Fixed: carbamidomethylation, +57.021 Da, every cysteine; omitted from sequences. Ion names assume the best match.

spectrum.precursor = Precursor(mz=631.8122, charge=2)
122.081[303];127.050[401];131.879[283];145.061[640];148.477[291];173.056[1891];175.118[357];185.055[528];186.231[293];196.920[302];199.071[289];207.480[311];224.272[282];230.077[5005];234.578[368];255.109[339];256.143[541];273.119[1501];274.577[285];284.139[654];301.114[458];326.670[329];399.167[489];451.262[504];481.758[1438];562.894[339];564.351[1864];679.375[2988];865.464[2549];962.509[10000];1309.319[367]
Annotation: 175.118 y1 | 451.262 y3 | 564.351 y4 | 679.375 y5 | 865.464 y6 | 962.509 y7 | 481.758 y7^2+ | 173.056 b2 | 230.077 b3 | 301.114 b4 | 145.061 a2 | 273.119 a4 | 256.143 PW-28 internal | 284.139 PW internal | 399.167 PWD internal
Likeliest peptide: N(+0.98)GGAPWDLYLR [0.98]
Modifications: deamidation on N1
Calculated monoisotopic mass: 1261.6091 Da
Precursor error: +0.6 ppm
Source protein: Tyrosinase copper-binding domain-containing protein (BJF96_g8120, A0A2J8BUT4)
Organism: Verticillium dahliae
Neutral mass: 1261.610 Da
Residues the ladder does not order: N1-G2, Y9-L10

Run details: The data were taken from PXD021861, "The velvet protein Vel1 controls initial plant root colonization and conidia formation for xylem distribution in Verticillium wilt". Species sampled: Verticillium dahliae JR2. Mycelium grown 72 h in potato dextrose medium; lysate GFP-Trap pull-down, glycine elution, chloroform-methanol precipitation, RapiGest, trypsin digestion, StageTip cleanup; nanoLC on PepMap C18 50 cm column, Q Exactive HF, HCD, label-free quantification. The sample: strain: JR2; material: mycelium; medium: potato dextrose medium; time: 72 h growth; extract: GFP-Trap affinity pull-down. Proteolysis was carried out with trypsin. The instrument was Q Exactive HF. Fragment peaks have been charge-reduced to 1+ wherever their charge could be determined.